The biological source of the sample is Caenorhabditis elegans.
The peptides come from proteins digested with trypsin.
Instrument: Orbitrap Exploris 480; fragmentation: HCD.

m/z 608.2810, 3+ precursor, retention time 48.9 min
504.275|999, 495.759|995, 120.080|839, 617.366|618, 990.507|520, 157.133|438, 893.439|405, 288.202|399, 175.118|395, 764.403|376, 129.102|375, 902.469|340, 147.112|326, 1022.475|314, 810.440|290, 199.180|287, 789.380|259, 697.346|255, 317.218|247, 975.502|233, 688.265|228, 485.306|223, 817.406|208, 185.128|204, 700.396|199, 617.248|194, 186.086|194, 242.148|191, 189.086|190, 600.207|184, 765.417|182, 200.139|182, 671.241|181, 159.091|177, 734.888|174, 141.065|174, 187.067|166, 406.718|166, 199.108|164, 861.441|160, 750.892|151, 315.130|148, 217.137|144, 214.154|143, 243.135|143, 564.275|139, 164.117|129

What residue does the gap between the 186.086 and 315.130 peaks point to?
The two peaks differ by 129.044; this matches glutamate (E), residue mass 129.043.

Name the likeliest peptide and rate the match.
ANEC[+57.0215]AAAIEEM[+15.9949]ISELR
How sure: 0.99

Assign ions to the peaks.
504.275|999 [y4], 495.759|995 [?], 120.080|839 [?], 617.366|618 [y5], 990.507|520 [?], 157.133|438 [?], 893.439|405 [y7], 288.202|399 [y2], 175.118|395 [y1], 764.403|376 [y6], 129.102|375 [?], 902.469|340 [?], 147.112|326 [?], 1022.475|314 [y8], 810.440|290 [?], 199.180|287 [?], 789.380|259 [?], 697.346|255 [?], 317.218|247 [?], 975.502|233 [?], 688.265|228 [b7], 485.306|223 [?], 817.406|208 [?], 185.128|204 [?], 700.396|199 [y6-CH4SO], 617.248|194 [?], 186.086|194 [b2], 242.148|191 [?], 189.086|190 [?], 600.207|184 [b6-NH3], 765.417|182 [?], 200.139|182 [?], 671.241|181 [b7-NH3], 159.091|177 [?], 734.888|174 [?], 141.065|174 [?], 187.067|166 [?], 406.718|166 [?], 199.108|164 [?], 861.441|160 [?], 750.892|151 [?], 315.130|148 [b3], 217.137|144 [?], 214.154|143 [?], 243.135|143 [?], 564.275|139 [?], 164.117|129 [?]

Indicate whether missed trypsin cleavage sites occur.
Count: 0.

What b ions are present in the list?
b2, b3 and b7.

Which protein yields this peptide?
K Homology domain-containing protein (vgln-1, Q17832), residues 1060 to 1075.